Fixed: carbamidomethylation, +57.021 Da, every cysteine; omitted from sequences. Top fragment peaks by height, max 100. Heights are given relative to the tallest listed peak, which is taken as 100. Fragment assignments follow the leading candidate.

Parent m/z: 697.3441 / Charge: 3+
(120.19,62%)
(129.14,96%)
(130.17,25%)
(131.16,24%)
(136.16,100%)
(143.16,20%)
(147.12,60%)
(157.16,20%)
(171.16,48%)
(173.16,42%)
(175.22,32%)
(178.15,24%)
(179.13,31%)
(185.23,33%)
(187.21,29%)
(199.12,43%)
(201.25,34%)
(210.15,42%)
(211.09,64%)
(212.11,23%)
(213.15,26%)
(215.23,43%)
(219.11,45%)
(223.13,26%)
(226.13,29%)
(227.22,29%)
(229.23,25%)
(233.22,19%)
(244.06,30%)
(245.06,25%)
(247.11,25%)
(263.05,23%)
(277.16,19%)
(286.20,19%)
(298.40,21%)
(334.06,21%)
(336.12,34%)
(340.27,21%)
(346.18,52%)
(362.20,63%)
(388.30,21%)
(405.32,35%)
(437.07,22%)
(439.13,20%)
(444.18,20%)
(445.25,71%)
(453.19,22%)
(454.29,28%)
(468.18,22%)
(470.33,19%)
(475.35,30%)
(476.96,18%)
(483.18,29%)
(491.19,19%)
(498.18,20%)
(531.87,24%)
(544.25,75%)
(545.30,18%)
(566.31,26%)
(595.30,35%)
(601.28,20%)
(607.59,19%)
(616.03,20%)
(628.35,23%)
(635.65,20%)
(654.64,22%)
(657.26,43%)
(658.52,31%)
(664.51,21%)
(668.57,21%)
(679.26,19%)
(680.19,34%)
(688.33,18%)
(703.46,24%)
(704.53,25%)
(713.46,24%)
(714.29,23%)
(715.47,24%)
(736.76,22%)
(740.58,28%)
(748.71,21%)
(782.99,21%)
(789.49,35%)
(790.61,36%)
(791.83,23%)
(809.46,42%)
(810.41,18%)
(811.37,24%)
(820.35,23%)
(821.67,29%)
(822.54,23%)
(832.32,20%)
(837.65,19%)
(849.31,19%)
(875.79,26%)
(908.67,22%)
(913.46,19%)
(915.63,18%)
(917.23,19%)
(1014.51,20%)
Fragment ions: imm. F at 120.19 | b2 at 129.14 | imm. Y at 136.16 | y1 at 175.22 | b3 at 226.13 | y3 at 346.18 | b5-H2O at 362.20 | y4 at 445.25 | y8^2 at 475.35 | y5 at 544.25 | y5 13C at 545.30 | y6 at 657.26 | y7 at 820.35
Likeliest peptide: AGPPGPTDDFSVEYLVVGNR (confidence 0.99)
Modified residues: none
Monoisotopic mass: 2089.0116 Da
Matched intensity: 23%
Bonds covered: 9 of 19
Protein match: Adhesion G protein-coupled receptor B1 (ADGRB1, O14514)
Order taken from the database: A1-G2, P4-V12, G18-N19

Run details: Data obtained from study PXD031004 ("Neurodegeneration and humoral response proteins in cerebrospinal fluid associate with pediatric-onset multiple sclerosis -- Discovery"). The sample comes from Homo sapiens. Experimental condition: material: cerebrospinal fluid; time: first demyelinating attack. Digestion was done with trypsin. Acquisition was done on Orbitrap Fusion. Low-resolution MS/MS; allow 0.5 m/z on fragment masses.